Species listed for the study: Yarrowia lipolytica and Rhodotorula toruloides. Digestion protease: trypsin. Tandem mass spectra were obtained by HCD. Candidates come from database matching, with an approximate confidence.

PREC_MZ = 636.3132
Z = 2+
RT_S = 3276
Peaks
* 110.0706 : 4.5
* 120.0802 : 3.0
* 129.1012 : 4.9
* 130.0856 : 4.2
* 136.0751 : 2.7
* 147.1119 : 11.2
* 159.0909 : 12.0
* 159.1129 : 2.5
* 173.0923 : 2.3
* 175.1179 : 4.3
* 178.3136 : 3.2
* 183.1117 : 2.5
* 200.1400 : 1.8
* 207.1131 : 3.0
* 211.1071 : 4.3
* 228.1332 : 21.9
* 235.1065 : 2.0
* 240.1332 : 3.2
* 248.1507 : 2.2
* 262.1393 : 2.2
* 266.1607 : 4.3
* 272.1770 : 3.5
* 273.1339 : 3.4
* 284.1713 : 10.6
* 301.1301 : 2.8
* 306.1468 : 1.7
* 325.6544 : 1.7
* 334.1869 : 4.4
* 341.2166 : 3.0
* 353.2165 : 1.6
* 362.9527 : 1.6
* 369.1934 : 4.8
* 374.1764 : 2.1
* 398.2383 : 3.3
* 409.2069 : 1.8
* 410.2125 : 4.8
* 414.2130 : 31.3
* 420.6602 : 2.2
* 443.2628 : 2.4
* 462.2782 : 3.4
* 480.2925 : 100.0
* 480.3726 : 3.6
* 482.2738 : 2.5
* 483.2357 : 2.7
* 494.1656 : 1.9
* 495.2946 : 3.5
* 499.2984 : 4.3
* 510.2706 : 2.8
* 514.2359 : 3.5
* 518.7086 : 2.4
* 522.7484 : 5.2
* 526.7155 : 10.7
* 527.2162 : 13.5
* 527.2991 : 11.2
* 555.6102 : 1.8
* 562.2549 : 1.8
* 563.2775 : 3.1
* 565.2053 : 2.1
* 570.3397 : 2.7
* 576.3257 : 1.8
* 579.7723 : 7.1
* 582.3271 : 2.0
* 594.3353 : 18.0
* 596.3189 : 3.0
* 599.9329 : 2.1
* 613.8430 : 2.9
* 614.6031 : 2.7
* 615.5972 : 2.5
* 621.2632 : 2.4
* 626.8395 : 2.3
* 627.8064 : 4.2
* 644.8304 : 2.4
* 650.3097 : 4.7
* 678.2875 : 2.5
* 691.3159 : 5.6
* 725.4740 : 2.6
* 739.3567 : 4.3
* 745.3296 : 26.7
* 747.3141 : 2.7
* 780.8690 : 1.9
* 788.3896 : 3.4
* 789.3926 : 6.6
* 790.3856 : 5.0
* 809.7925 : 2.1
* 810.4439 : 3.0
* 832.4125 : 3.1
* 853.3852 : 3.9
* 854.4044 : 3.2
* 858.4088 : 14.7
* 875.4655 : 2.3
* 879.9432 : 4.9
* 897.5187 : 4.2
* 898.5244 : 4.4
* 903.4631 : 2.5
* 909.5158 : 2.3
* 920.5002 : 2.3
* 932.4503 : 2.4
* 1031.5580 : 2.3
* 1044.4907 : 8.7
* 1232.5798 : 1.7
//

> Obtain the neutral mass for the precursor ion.
1270.612 Da, obtained as 2 × (m/z − 1.00728).

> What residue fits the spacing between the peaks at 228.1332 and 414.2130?
With a residue mass of 186.0793, tryptophan (W) matches the gap of 186.0798.

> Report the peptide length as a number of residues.
Number of residues: 10.

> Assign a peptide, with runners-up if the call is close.
INWIC(+47.98)NPVHK
Match probability: 90%

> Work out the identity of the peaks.
y_4+ (480.2925) | b_3+ (414.2130) | y_6+ (745.3296) | b_2+ (228.1332) | y_5+ (594.3353) | y_7+ (858.4088) | imm. W (159.0909) | y_1+ (147.1119) | b_4+ (527.2991) | y_2+ (284.1713) | y_8+ (1044.4907) | y_9++ (579.7723) | y_8++ (522.7484) | y_1-H2O+ (129.1012) | imm. H (110.0706) | int(PVH) (334.1869) | y_2-H2O+ (266.1607) | a_4+ (499.2984) | b_2-NH3+ (211.1071) | precursor-NH3++ (627.8064) | y_1-NH3+ (130.0856) | y_8-NH3++ (514.2359) | y_4-H2O+ (462.2782) | int(NW-CO) (273.1339) | b_4-NH3+ (510.2706) | int(NW) (301.1301) | b_5+ (678.2875) | int(NWIC(+47.98)) (565.2053) | a_2+ (200.1400)

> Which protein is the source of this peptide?
Ribosomal protein L15 (B0I71DRAFT_133141, A0A1H6PUB5, Yarrowia lipolytica), residues 148 to 157; number of other genes with the same peptide: 3.